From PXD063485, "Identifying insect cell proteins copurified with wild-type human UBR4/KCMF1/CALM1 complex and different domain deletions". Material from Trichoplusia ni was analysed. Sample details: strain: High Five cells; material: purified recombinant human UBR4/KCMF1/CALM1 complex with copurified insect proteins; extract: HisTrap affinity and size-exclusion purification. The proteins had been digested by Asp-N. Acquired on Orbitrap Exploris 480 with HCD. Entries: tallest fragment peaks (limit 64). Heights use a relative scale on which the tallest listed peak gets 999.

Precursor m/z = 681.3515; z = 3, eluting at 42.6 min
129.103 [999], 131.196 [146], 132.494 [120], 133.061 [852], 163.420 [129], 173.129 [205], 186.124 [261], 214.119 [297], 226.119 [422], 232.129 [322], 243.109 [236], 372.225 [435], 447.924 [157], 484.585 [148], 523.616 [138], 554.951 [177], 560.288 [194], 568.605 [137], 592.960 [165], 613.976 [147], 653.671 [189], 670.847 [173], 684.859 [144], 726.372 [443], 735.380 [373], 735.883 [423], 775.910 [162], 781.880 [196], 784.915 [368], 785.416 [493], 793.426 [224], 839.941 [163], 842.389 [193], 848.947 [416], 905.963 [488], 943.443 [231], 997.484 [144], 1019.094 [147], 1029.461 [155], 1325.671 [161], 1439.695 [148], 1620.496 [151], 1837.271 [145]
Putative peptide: DKKPEEDTPKSITVQNVN (0.99)
Molecular formula: C86H144N24O33
Share of listed intensity explained: 57%
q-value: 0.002
From protein: Ankyrin repeat domain-containing protein 17 isoform X1 (LOC113496677, A0A7E5VUF2)
Position in protein: 1813-1830
Organism: Trichoplusia ni
Precursor neutral mass: 2041.033 Da
Peptide ends: one end was not made by the enzyme
Peak labels:
| m/z | ion |
|---|---|
| 133.061 | y1 |
| 214.119 | y2-H2O |
| 226.119 | b2-H2O |
| 232.129 | y2 |
| 243.109 | int. QN |
| 372.225 | b3 |
| 684.859 | b12²⁺ |
| 726.372 | b13-H2O²⁺ |
| 735.380 | b13²⁺ |
| 735.883 | b13²⁺+i |
| 775.910 | b14-H2O²⁺ |
| 784.915 | b14²⁺ |
| 785.416 | b14²⁺+i |
| 839.941 | b15-H2O²⁺ |
| 842.389 | b7 |
| 848.947 | b15²⁺ |
| 905.963 | b16²⁺ |
| 943.443 | b8 |